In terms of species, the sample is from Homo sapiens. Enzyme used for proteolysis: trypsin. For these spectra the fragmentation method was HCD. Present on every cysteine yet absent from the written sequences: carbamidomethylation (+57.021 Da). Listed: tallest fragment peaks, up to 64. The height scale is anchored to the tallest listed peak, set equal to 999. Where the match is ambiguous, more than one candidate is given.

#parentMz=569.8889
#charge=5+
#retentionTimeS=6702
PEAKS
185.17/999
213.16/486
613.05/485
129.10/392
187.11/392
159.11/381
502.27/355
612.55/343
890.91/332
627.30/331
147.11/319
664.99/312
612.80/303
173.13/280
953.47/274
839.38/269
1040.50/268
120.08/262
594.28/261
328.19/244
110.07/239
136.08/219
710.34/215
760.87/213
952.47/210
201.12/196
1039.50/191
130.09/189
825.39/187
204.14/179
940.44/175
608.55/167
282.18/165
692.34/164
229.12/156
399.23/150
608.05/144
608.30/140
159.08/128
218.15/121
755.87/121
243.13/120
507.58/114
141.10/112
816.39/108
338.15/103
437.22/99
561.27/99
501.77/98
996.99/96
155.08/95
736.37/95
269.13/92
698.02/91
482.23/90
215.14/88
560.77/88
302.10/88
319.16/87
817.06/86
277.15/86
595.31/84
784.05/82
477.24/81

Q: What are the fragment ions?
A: immonium H at 110.07, y(1)-H2O at 129.10, y(1)-NH3 at 130.09, y(1) at 147.11, internal-PG at 155.08, internal-SV-CO at 159.11, a(2) at 185.17, internal-SV at 187.11, y(2)-NH3 at 201.12, b(2) at 213.16, y(2) at 218.15, internal-LD at 229.12, internal-PGGG at 269.13, b(3) at 328.19, b(4) at 399.23, y(13)(3+) at 507.58, y(15)(3+) at 594.28, y(16)(3+) at 627.30, y(17)(3+) at 664.99, y(12)(2+) at 692.34, y(18)(3+) at 698.02, b(9)-H2O at 736.37, y(13)(2+) at 760.87, y(22)(3+) at 784.05, y(23)(3+) at 816.39, y(14)(2+) at 825.39, y(15)(2+) at 890.91, y(16)(2+) at 940.44, y(17)(2+) at 996.99

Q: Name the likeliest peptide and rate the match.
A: VLDAPGGGSVLVMEHMDMRHLSSHAAK
ID confidence: high, 99%

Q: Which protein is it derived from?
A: Ketosamine-3-kinase (FN3KRP, Q9HA64), residues 76 to 102.

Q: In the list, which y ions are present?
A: y1, y2, y12, y13, y14, y15, y16, y17, y18, y22 and y23.

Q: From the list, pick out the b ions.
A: b2, b3 and b4.

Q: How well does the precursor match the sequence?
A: The m/z should be 569.8839 in theory, so the error is +8.7 ppm.